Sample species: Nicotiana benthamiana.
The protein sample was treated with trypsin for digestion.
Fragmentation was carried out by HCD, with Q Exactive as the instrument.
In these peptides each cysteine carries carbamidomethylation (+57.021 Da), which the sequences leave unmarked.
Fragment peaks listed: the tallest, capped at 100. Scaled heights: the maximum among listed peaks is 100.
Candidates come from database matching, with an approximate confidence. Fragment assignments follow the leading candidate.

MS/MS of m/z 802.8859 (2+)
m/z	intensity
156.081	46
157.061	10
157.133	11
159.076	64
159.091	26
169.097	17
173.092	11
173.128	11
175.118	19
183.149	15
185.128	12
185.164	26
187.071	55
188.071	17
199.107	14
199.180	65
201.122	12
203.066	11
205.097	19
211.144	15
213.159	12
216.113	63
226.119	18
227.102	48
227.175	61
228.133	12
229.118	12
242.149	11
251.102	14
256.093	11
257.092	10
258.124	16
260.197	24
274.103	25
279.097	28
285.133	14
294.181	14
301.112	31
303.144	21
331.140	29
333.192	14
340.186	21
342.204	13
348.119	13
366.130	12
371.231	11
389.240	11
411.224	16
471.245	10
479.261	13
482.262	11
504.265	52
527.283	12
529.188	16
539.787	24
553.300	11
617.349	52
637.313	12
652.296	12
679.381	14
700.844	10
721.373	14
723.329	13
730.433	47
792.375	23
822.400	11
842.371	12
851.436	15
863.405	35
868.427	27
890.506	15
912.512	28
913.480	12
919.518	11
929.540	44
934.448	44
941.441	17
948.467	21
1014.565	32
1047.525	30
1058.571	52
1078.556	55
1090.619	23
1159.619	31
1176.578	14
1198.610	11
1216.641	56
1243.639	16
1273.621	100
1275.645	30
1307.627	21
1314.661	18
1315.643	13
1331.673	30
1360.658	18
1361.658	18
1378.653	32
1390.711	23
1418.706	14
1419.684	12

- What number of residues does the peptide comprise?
  Peptide length = 15 residues.

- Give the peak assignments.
  159.076 [a2] | 187.071 [b2] | 256.093 [b3-H2O] | 260.197 [y2] | 274.103 [b3] | 342.204 [internal-LLD] | 371.231 [y3-H2O] | 389.240 [y3] | 471.245 [internal-LLDE] | 504.265 [y4] | 529.188 [b6-H2O] | 617.349 [y5] | 700.844 [y13-H2O 2+] | 730.433 [y6] | 1058.571 [y9] | 1159.619 [y10] | 1216.641 [y11] | 1331.673 [y12] | 1418.706 [y13]

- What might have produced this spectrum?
    DASDGTEQALLDELK (99%)

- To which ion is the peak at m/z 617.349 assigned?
  The peak at m/z 617.349 is assigned to y5, which represents the last 5 residues (LDELK), charge 1+.

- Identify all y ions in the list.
  y2, y3, y4, y5, y6, y9, y10, y11, y12 and y13.

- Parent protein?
  Glutathione S-transferase DHAR2 (LOC104227810, A0A1U7WUT2, Nicotiana sylvestris), residues 114 to 128 (shared; other genes: 1).